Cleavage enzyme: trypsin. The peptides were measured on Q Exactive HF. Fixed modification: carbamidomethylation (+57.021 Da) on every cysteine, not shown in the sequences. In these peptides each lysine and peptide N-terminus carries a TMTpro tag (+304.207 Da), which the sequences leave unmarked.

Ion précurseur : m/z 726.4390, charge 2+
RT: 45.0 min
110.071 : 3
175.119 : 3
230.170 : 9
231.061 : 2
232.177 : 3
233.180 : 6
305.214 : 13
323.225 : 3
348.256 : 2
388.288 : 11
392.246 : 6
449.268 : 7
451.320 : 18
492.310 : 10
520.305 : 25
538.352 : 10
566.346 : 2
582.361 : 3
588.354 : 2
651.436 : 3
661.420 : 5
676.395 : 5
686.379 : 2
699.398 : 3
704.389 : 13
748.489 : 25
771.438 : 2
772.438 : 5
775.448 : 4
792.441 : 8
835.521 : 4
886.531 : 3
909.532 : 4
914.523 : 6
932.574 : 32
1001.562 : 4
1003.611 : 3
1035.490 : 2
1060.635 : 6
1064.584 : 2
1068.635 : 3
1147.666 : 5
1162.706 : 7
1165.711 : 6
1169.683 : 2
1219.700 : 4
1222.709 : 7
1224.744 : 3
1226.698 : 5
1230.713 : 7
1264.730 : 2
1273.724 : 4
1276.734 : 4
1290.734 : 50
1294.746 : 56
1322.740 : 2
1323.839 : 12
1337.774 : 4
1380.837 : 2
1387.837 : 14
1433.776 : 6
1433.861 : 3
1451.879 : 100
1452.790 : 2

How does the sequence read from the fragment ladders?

The precursor's neutral mass is 1450.863 Da, given m/z 726.4390 and charge 2+.

y ladder from the C-terminus, baseline water + proton = 19.018:
y1 451.320: +432.302 = K(+304.21)
y2 538.352: +87.032 = S
y3 651.436: +113.084 = L/I
y4 748.489: +97.053 = P
y5 835.521: +87.032 = S
y6 932.574: +97.053 = P
y7 1003.611: +71.037 = A
y8 1060.635: +57.024 = G
Last y ion to whole peptide (MH+): 391.24 = S with the terminal +304.21

b-ion series, N-terminus onward, starting at 1.007 (a proton):
b1 392.246: +391.239 = S with the terminal +304.21
b2 449.268: +57.022 = G
b3 520.305: +71.037 = A
b5 704.389: +184.084 = a gap that could be P + S
b7 914.523: +210.134 = a gap that could be L/I + P
b8 1001.562: +87.039 = S
Difference between MH+ less water and the last b ion: 432.30 = K(+304.21)

Peptide matched to the spectrum: SGAPSPLSK, computed mass 1450.864 Da. The masses do not tell L from I, so that choice is not read from the ladders.

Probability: 99%
Matched peaks: y1 451.320, y2 538.352, y3 651.436, y4 748.489, y5 835.521, y6 932.574, y7 1003.611, y8 1060.635, b1 392.246, b2 449.268, b3 520.305, b5 704.389, b7 914.523, b8 1001.562, b5-H2O 686.379, a3 492.310, a5 676.395, a7 886.531, p 1451.879, cleaved tag 305.214